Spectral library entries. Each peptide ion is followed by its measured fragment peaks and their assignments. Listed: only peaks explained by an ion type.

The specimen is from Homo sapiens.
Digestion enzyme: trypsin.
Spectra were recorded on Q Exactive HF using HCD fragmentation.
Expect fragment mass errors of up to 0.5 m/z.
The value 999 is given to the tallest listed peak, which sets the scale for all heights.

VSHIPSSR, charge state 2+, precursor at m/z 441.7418
696.4, 190 = y6
560.3, 127 = y5 iso1
559.4, 999 = y5
446.2, 293 = y4
348.7, 354 = y6++
324.2, 433 = b3
306.2, 265 = b3-H2O
296.1, 55 = a3
187.1, 134 = b2
175.1, 402 = y1
169.1, 45 = b2-H2O
159.2, 161 = a2
158.1, 127 = y1-NH3
157.1, 41 = y1-H2O
Confidence in the match: 95%

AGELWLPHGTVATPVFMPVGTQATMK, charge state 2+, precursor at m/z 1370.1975
1407.6, 195 = y13 iso1
1406.6, 396 = y13
1333.7, 213 = b13
1315.6, 220 = b13-H2O
1063.5, 393 = y10
932.5, 999 = y9
890.1, 254 = y17++
767.5, 251 = b7
737.4, 225 = y7 iso1
736.3, 480 = y7
670.3, 274 = b6
578.2, 370 = y5
561.3, 232 = y5-NH3
558.3, 192 = b5 iso1
557.3, 490 = b5
529.2, 279 = a5
450.2, 354 = y4
379.2, 282 = y3
371.2, 751 = b4
343.2, 266 = a4
278.0, 286 = y2
258.1, 578 = b3
159.2, 234 = immonium W
147.1, 221 = y1
129.1, 231 = b2
Confidence in the match: 99%